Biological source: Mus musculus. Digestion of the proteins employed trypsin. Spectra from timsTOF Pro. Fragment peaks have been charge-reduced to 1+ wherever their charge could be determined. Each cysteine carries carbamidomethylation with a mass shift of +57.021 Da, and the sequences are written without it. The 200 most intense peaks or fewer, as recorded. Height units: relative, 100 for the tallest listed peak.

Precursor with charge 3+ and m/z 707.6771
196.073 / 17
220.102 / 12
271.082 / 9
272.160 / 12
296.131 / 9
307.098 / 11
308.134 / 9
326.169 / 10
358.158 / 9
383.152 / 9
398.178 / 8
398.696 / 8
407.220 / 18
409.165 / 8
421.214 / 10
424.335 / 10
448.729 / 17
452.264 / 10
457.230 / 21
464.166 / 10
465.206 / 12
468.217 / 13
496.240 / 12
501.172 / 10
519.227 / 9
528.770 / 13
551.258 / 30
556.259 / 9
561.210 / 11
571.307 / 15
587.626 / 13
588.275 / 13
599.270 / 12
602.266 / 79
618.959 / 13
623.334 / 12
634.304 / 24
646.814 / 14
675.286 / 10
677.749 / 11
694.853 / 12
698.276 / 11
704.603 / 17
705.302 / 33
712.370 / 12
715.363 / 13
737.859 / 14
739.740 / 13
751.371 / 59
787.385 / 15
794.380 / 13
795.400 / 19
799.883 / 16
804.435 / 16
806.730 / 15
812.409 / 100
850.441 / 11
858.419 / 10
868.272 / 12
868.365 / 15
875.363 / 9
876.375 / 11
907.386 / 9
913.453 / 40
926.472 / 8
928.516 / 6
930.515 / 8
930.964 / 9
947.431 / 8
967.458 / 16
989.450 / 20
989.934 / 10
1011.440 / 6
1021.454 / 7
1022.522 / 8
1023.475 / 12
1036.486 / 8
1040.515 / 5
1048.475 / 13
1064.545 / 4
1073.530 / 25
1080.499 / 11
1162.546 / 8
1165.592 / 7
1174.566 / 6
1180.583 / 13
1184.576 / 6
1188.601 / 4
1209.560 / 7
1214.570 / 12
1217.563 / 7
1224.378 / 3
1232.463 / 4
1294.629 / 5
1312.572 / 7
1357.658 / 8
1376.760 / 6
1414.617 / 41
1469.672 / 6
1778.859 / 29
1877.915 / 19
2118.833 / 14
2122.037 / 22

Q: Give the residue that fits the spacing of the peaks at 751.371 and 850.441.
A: Taking the difference yields 99.070, in agreement with valine (V), residue mass 99.068.

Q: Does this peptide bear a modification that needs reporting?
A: The answer is no.

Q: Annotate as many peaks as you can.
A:
465.206,y4
602.266,y5 +H
715.363,y6 +L
812.409,y7 +P
913.453,y8 +T
457.230,y8 2+
1778.859,y16
1877.915,y17 +V
551.258,b6
751.371,b8 +VT
850.441,b9 +V
794.380,y7-H2O
930.964,y17-NH3 2+
1023.475,y19-H2O 2+
272.160,internal AVT

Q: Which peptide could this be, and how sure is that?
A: {"GADVHAVTVDGWTPLHSACK": "almost certain, 99%"}

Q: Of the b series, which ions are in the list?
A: b6, b8 and b9.